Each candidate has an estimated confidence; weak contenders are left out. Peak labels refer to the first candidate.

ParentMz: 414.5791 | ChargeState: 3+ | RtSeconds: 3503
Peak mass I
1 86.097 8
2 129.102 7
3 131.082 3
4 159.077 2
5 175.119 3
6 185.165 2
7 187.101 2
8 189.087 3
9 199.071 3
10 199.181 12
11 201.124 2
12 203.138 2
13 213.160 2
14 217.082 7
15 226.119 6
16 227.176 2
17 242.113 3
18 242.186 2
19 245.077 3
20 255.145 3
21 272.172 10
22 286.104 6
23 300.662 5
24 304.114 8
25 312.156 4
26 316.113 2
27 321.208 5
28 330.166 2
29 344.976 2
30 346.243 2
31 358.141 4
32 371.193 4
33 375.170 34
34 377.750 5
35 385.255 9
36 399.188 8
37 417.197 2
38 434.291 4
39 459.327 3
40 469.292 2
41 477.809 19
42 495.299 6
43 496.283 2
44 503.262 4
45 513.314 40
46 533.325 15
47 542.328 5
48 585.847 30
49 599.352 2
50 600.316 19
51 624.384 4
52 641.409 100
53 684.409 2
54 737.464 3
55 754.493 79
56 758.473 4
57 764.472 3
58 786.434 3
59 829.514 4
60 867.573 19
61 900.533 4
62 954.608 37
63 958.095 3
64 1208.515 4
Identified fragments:
mz,ion
175.119,y1 +R
272.172,y2 +P
385.255,y3 +I
513.314,y4 +Q
641.409,y5 +K
321.208,y5^2
754.493,y6 +I
377.750,y6^2
867.573,y7 +L
434.291,y7^2
954.608,y8 +S
477.809,y8^2
542.328,y9^2 +E
585.847,y10^2 +S
159.077,b2 +AS
255.145,y2-NH3
496.283,y4-NH3
624.384,y5-NH3
737.464,y6-NH3
469.292,y8-NH3^2
533.325,y9-H2O^2
131.082,a2
189.087,int SE-CO
199.071,int SE-H2O
199.181,int LI-CO
201.124,int SL
217.082,int SE
227.176,int LI
242.186,int IK
286.104,int SES-H2O
304.114,int SES
312.156,int ESL-H2O
330.166,int ESL
417.197,int SESL
86.097,imm(L/I)
Peptide: ASESLIKQIPR (prob. 99%)
Formula: C54H96N16O17; Share of listed intensity explained: 76%; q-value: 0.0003; Protein: Large ribosomal subunit protein uL1 (Rpl10a, P53026); Protein positions: 112-122; Order taken from the database: none

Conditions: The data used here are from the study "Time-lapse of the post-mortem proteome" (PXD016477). The sample comes from Mus musculus. Sample details: strain: CBB6F1; material: mandible (dentary); genotype: wild type; treatment: post-mortem at 21 °C; time: 24 h post-mortem. Proteins were subjected to digestion with trypsin. The spectra were recorded on Q Exactive.